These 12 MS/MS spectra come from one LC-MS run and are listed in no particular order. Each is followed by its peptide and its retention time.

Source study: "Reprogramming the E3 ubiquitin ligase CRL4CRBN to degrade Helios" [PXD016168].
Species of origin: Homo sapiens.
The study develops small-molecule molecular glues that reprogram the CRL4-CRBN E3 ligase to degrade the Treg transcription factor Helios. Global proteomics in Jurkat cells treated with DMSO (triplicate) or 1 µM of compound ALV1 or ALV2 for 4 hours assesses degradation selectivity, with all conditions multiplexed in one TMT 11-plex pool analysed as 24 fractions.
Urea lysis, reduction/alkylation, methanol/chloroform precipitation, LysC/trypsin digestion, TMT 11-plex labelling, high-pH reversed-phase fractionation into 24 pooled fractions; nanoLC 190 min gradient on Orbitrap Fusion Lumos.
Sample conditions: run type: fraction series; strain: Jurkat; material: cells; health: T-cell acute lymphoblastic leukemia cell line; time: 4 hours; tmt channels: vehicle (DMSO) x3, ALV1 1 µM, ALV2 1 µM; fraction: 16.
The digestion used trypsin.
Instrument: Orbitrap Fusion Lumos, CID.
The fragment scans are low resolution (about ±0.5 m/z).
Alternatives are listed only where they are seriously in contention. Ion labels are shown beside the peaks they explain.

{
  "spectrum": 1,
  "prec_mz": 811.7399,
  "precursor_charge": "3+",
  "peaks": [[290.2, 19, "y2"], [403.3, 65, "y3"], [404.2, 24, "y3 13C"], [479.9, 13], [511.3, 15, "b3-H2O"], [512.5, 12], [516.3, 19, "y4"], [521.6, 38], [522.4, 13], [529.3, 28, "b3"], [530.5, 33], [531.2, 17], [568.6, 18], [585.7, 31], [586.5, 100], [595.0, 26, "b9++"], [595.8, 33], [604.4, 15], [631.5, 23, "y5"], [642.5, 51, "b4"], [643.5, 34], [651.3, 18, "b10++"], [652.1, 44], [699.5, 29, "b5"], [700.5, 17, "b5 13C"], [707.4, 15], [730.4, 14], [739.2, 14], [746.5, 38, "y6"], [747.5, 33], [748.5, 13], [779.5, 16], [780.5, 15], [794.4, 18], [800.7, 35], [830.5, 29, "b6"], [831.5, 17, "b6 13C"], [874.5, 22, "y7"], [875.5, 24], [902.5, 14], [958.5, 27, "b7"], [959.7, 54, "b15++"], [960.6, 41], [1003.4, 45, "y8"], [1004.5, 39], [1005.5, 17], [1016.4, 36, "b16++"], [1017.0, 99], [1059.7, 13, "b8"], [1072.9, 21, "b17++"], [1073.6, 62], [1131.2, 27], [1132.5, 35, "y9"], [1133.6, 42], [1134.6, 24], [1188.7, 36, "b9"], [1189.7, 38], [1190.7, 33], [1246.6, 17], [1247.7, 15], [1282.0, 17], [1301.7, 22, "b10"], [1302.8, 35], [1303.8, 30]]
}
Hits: {"[+229.1629]-DIALGMQTEIEEQDDILDR": 0.99}
RT: 175.7 min

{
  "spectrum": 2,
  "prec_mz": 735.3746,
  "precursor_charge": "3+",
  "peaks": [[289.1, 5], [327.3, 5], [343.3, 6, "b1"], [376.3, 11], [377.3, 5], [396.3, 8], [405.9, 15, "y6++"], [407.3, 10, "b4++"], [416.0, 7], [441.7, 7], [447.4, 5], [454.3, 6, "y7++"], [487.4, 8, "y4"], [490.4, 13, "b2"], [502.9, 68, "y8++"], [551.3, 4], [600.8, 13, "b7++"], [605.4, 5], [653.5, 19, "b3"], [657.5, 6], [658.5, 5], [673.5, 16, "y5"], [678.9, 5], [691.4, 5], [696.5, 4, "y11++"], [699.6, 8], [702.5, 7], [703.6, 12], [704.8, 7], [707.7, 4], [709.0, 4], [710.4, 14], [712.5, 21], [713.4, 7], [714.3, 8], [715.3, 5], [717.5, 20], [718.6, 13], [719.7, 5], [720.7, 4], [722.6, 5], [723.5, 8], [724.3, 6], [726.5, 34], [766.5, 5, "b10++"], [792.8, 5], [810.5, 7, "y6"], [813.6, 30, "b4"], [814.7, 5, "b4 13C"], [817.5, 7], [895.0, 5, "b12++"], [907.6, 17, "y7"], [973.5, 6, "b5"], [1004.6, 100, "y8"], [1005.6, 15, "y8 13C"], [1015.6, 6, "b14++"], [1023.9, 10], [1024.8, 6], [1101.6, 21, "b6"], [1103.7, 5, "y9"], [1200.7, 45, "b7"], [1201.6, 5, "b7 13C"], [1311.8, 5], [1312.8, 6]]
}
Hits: {"[+229.1629]-IFYC[+57.0215]C[+57.0215]QVPPHWAIQR": 0.99}
RT: 134.5 min

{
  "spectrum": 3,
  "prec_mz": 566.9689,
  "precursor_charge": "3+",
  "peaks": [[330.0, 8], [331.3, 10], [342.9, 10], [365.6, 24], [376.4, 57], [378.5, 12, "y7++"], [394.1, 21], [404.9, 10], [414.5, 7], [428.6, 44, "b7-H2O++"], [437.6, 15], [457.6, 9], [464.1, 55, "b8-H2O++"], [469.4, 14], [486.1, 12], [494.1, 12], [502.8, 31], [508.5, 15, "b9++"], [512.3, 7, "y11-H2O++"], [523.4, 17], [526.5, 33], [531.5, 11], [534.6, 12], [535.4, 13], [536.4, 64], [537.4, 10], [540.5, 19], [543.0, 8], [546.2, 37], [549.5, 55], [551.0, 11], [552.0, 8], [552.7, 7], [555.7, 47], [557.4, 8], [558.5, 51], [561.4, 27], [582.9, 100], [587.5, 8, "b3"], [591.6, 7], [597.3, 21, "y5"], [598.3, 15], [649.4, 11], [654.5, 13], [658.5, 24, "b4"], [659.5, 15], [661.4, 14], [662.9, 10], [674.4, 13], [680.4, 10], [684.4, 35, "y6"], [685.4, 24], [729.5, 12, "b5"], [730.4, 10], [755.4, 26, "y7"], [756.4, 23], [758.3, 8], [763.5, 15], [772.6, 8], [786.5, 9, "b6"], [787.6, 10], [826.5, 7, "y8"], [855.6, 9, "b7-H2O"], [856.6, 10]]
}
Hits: {"[+229.1629]-MLLAAGSAASGNNHR": 0.99}
RT: 43.5 min

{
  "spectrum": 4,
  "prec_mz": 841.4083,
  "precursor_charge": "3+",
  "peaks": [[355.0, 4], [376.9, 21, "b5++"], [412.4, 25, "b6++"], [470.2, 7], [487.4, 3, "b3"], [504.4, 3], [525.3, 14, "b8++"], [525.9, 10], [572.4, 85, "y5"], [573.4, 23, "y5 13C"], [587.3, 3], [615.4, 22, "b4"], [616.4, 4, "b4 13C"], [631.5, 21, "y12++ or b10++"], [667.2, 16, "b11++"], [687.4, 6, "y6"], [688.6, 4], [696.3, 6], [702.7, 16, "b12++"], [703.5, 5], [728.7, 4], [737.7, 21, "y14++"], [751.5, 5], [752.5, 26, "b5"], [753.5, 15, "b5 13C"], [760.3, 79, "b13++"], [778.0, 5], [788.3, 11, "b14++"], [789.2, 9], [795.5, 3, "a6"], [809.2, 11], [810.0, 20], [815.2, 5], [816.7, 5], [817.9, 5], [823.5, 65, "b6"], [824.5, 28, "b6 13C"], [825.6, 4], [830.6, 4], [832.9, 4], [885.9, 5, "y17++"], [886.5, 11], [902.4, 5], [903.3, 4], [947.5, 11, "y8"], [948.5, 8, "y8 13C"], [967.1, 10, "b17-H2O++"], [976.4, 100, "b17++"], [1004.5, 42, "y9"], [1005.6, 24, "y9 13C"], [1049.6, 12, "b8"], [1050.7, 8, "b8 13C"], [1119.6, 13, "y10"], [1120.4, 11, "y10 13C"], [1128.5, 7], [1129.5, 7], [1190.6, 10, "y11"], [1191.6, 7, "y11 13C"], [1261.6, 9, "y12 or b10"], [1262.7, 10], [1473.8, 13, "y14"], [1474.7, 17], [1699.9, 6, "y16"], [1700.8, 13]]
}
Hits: {"[+229.1629]-SGLQHAPEPDAADGPYDPNSVR": 0.99}
RT: 47.0 min

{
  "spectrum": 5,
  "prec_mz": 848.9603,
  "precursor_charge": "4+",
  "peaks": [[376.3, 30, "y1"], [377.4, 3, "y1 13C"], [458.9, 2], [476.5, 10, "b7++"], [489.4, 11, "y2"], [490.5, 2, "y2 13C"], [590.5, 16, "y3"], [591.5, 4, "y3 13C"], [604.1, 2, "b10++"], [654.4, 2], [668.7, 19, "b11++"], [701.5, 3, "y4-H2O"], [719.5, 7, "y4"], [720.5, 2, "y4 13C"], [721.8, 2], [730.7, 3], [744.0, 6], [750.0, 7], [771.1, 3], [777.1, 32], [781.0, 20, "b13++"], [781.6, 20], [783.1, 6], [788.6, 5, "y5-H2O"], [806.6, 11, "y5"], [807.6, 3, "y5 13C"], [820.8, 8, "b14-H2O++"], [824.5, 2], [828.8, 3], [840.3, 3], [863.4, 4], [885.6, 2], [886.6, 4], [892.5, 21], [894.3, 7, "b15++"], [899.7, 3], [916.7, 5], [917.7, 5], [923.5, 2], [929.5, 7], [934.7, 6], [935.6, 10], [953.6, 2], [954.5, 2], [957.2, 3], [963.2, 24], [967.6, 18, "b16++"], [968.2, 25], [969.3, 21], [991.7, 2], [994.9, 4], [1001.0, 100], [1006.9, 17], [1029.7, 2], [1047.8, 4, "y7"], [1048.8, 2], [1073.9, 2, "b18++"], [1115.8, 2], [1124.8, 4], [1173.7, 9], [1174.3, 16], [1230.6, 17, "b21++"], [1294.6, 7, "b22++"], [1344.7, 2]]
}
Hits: {"[+229.1629]-VVAAPQRPGTEPQPEM[+15.9949]PDTVLQSETLK[+229.1629]": 0.99}
RT: 110.1 min

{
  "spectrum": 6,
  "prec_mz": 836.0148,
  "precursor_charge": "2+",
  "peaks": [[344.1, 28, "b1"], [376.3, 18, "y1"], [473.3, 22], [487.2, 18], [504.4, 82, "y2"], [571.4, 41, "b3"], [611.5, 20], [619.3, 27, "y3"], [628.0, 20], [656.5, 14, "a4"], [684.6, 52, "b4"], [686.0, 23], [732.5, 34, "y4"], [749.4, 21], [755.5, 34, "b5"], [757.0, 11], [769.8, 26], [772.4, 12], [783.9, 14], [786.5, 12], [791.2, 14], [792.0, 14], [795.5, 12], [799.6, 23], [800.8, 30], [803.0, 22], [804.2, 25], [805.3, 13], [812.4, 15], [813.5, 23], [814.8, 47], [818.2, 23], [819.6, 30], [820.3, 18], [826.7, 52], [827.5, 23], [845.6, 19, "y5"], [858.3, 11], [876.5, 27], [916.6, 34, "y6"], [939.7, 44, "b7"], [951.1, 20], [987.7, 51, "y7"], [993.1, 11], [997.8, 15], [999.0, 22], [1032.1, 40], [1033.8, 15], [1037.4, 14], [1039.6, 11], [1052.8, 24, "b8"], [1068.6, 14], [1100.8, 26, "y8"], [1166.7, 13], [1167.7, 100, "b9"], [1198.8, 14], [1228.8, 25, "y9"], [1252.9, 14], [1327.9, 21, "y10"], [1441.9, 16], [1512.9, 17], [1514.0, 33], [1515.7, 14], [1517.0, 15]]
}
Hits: {"[+229.1629]-NVQIAAILDQK[+229.1629]": 0.99}
RT: 152.8 min

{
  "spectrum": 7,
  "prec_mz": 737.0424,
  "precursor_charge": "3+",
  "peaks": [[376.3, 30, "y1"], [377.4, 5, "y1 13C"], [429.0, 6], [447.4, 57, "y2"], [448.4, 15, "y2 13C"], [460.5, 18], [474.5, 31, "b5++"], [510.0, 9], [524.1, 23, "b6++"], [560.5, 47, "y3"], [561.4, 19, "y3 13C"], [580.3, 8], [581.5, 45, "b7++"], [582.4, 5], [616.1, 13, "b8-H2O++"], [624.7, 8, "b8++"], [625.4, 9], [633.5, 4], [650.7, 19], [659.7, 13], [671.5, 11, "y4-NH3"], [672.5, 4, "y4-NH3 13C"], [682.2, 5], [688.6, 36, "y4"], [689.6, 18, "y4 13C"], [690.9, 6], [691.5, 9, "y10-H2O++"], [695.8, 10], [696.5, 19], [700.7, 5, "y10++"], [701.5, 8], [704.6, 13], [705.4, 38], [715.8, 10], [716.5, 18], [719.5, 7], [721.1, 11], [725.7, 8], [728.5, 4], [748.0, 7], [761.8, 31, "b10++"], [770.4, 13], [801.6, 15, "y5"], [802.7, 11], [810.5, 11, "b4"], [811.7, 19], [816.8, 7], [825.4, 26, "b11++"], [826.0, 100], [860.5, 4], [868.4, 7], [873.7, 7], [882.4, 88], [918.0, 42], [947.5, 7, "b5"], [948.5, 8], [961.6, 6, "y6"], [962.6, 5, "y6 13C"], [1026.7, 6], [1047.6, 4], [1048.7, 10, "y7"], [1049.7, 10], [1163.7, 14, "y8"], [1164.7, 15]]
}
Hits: {"[+229.1629]-EYQC[+57.0215]HVDSC[+57.0215]LQLAK[+229.1629]": 0.99}
RT: 69.2 min

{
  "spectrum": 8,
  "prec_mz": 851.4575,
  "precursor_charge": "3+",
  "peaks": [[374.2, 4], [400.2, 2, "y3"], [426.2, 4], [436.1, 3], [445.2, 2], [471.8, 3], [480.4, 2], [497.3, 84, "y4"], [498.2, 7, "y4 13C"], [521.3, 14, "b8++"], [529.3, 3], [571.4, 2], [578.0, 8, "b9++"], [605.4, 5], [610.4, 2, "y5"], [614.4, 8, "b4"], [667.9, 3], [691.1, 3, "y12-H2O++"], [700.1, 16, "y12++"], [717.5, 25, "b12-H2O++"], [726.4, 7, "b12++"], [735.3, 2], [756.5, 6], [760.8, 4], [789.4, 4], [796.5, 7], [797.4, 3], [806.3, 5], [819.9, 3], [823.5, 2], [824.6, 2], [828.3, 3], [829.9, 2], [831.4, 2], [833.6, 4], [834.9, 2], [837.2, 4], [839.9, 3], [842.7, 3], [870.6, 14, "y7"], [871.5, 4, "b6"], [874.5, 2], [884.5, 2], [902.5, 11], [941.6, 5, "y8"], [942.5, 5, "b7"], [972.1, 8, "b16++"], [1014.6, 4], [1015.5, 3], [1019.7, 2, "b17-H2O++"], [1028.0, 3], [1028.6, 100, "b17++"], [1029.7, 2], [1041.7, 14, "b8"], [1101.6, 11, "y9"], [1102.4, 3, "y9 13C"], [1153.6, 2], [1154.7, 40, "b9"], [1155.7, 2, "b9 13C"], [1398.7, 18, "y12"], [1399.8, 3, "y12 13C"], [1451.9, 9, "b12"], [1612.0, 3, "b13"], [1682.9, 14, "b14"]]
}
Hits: {"[+229.1629]-ALAEPC[+57.0215]AVLPTVC[+57.0215]APYIPPQR": 0.99}
RT: 183.4 min

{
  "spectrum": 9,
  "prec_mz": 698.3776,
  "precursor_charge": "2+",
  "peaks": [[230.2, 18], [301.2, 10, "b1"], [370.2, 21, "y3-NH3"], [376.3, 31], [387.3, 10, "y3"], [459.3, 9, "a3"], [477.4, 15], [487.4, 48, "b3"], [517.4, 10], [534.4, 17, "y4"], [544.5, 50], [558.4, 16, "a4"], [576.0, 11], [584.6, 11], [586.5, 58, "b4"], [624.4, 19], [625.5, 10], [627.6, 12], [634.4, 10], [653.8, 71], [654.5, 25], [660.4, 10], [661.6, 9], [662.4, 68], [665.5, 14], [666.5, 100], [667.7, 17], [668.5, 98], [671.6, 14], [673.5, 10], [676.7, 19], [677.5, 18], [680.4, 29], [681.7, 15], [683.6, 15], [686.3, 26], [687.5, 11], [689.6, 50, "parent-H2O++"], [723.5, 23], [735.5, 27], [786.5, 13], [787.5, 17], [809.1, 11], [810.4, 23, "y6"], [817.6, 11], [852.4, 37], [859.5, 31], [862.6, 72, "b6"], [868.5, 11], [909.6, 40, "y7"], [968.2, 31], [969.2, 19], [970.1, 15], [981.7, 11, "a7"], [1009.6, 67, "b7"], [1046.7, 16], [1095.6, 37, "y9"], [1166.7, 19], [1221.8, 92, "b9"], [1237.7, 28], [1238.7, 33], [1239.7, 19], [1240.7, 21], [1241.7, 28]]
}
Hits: {"[+229.1629]-AGEVLYFPDR": 0.99}
RT: 97.1 min

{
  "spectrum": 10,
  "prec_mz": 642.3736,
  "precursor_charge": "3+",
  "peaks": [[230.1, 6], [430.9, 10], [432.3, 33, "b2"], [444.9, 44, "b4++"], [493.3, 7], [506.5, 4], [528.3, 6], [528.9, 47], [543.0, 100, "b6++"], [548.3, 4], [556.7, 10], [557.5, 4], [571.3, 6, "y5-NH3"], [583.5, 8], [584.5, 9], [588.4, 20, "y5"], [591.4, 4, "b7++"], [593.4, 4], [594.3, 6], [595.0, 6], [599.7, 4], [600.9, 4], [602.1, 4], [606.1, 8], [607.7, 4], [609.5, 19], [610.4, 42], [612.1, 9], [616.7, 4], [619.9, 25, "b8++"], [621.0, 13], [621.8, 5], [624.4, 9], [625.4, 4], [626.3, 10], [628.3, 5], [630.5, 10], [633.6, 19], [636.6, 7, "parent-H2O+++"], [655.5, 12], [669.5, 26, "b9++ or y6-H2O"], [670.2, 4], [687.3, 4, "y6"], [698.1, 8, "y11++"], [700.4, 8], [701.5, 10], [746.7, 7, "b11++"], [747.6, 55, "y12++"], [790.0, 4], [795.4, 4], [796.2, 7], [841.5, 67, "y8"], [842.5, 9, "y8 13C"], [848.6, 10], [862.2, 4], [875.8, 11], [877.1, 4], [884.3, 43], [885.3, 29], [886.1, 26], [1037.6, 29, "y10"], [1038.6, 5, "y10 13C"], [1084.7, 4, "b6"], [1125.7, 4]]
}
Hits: {"[+229.1629]-SDVK[+229.1629]PVPGVPGVC[+57.0215]R": 0.99}
RT: 64.2 min

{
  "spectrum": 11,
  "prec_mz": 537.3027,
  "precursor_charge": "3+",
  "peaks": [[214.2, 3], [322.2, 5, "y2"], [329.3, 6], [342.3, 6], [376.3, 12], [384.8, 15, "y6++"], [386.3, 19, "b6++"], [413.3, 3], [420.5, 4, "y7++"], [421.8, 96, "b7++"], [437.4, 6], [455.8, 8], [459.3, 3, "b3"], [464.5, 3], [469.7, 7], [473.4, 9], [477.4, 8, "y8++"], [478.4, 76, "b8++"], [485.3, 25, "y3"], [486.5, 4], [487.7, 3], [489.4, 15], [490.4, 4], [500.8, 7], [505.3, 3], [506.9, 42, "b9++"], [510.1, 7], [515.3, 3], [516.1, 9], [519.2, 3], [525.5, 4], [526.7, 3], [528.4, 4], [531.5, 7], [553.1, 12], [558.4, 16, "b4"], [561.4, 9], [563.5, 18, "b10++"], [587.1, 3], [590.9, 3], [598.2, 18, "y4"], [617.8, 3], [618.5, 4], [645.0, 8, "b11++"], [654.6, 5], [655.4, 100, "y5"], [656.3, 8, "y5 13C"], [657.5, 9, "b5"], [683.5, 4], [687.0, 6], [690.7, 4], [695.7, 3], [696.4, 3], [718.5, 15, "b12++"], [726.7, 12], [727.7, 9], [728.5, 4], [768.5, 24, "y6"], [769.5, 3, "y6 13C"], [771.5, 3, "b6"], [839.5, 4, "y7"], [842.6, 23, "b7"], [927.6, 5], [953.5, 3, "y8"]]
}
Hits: {"[+229.1629]-SAAVVNAIGLYM[+15.9949]R": 0.99}
RT: 113.3 min

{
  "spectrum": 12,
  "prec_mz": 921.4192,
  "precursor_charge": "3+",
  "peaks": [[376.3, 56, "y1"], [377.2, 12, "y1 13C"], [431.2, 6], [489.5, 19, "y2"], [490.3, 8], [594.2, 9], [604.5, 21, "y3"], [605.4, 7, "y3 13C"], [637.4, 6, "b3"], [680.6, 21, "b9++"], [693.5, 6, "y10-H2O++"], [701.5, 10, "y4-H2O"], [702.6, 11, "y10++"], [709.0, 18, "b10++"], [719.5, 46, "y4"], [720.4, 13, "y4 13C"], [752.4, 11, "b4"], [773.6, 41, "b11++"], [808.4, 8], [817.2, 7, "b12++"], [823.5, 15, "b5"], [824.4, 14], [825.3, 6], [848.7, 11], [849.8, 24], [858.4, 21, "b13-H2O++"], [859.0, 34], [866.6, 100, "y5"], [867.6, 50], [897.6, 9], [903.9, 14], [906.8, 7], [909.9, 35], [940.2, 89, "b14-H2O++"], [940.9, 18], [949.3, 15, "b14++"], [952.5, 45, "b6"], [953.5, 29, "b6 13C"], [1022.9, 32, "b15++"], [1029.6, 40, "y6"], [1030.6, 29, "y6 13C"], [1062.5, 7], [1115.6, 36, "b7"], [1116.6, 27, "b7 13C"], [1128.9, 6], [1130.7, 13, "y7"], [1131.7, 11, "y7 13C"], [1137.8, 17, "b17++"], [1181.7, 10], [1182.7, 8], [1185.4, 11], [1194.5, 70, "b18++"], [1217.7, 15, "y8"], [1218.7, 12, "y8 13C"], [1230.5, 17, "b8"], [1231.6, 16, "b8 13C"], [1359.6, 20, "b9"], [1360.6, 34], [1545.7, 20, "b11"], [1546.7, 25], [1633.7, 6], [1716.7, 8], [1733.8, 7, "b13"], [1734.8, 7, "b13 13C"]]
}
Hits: {"[+229.1629]-EMFDAEYDEGESTYFDDLK[+229.1629]": 0.99}
RT: 182.2 min